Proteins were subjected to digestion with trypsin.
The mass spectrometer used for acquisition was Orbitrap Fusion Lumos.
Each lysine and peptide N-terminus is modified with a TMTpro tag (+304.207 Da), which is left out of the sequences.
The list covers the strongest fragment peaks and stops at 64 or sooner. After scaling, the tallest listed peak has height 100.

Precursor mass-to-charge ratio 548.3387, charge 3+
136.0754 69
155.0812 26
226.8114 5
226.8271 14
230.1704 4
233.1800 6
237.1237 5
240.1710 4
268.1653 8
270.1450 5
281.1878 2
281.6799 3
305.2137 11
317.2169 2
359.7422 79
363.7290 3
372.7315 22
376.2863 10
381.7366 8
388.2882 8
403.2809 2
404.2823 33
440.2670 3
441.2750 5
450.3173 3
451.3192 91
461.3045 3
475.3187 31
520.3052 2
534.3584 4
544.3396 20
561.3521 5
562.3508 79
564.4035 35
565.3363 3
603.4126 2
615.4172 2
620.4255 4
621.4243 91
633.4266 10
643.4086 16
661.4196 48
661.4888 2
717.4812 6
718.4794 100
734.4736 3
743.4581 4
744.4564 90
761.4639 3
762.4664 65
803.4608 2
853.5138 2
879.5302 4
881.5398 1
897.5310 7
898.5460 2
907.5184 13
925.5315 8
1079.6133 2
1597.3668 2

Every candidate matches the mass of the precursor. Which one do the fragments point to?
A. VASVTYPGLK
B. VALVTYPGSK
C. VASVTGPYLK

Final answer: A, VASVTYPGLK.

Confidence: confident
Peak labels: 136.0754 = imm(Y), 155.0812 = internal PG, 268.1653 = internal PGL, 305.2137 = intact tag, 359.7422 = y4^2, 376.2863 = a1, 404.2823 = b1, 441.2750 = y5^2, 451.3192 = y1, 475.3187 = b2, 534.3584 = a3, 544.3396 = b3-H2O, 562.3508 = b3, 564.4035 = y2, 603.4126 = y3-H2O, 621.4243 = y3, 633.4266 = a4, 643.4086 = b4-H2O, 661.4196 = b4, 718.4794 = y4, 734.4736 = a5, 744.4564 = b5-H2O, 762.4664 = b5, 881.5398 = y5, 897.5310 = a6, 907.5184 = b6-H2O, 925.5315 = b6, 1079.6133 = b8